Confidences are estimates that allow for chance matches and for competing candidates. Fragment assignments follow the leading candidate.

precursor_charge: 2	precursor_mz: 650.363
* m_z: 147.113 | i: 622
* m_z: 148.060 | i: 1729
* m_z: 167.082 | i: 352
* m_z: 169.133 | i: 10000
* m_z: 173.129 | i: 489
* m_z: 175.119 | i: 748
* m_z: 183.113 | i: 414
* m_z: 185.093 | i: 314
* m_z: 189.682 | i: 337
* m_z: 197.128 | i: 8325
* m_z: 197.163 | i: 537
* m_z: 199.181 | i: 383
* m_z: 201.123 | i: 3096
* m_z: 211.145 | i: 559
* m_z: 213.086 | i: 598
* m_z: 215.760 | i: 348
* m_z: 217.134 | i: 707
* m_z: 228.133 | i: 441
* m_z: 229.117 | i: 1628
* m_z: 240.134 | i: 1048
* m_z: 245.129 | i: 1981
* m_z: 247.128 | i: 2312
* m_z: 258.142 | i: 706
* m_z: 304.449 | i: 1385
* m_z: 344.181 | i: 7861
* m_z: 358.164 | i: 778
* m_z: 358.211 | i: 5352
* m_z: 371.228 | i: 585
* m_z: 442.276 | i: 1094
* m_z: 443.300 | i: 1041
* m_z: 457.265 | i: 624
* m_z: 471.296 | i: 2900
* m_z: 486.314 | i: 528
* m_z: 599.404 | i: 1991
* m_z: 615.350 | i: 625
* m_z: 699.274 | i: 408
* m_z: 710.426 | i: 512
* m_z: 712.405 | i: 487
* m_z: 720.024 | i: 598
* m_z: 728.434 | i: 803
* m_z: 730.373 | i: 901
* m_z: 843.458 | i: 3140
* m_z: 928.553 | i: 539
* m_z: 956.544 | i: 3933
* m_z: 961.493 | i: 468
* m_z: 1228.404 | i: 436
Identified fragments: 148.06: y1, 247.13: y2, 344.18: y3, 457.27: y4, 229.12: b2, 358.16: b3, 730.37: b6, 843.46: b7, 956.54: b8, 201.12: a2, 928.55: a8, 358.21: internal PFL, 371.23: internal LEK, 471.30: internal PFLL
Proposed sequence: DLEKPFLLPVE
Confidence: 0.99
Could also be: n/a
Formula: C62H98N12O18; Calculated monoisotopic mass: 1298.7122 Da; Share of listed intensity explained: 47%; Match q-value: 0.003; Protein match: Elongation factor Tu, mitochondrial (TUFM, P49411); Location: 256-266; Protein's organism: Homo sapiens; Cleavage: one end was not made by the enzyme; Order taken from the database: D1-L2, K4-F6

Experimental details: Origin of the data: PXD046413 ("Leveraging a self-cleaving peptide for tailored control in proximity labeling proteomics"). Sampled organism(s): Homo sapiens. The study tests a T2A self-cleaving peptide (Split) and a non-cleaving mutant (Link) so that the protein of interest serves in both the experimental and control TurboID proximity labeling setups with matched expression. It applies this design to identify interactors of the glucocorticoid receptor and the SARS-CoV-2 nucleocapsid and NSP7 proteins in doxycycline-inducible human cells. Conditions of this sample: material: cells; extract: streptavidin pull-down of biotinylated proteins. The protease used was trypsin. Instrument used: Q Exactive HF. The software merged each recognised isotope cluster into one peak at charge 1.